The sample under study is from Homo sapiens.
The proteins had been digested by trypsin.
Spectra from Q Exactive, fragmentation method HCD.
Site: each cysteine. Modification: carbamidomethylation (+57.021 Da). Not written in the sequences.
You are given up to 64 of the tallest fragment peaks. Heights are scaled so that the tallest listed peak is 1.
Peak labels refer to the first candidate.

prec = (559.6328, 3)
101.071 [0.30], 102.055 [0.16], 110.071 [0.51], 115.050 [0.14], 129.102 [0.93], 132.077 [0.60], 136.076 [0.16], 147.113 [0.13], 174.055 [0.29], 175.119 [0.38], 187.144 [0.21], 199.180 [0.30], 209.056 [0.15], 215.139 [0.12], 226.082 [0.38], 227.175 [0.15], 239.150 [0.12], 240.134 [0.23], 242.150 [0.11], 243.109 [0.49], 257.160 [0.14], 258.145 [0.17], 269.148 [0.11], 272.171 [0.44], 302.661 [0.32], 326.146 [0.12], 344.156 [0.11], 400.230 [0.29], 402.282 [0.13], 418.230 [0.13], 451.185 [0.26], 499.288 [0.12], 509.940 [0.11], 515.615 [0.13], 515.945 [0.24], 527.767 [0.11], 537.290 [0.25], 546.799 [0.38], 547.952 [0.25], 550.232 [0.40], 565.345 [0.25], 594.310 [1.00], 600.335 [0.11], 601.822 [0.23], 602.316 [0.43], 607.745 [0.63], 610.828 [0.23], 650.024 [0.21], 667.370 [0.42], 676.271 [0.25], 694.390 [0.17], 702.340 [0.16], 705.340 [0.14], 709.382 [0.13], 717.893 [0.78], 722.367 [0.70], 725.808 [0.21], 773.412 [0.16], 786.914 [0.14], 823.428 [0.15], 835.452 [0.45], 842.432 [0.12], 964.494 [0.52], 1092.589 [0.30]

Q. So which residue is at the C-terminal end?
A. Arginine, symbol R.

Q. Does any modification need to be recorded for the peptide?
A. Negative.

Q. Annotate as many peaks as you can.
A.
- 101.071: imm(Q)
- 102.055: imm(E)
- 110.071: imm(H)
- 175.119: y1
- 187.144: int. TL-CO
- 215.139: int. TL
- 226.082: b2-NH3
- 240.134: int. KE-H2O
- 242.150: int. LQ
- 243.109: b2
- 257.160: int. QK
- 258.145: int. KE
- 269.148: y4++
- 272.171: y2
- 326.146: b3-H2O
- 344.156: b3
- 400.230: y3
- 418.230: y7++
- 499.288: int. LQKE
- 537.290: y4
- 546.799: y9++
- 594.310: y5
- 601.822: y10-H2O++
- 602.316: y10-NH3++
- 610.828: y10++
- 667.370: y11++
- 705.340: y6-NH3
- 709.382: y12-NH3++
- 717.893: y12++
- 722.367: y6
- 773.412: y13-NH3++
- 835.452: y7
- 842.432: b7
- 964.494: y8
- 1092.589: y9

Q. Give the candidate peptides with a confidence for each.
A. NQTLQKEIQGHQPR
Conf.: 0.99

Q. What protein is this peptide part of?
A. Spectrin beta chain, non-erythrocytic 1 (SPTBN1, Q01082), residues 1527 to 1540.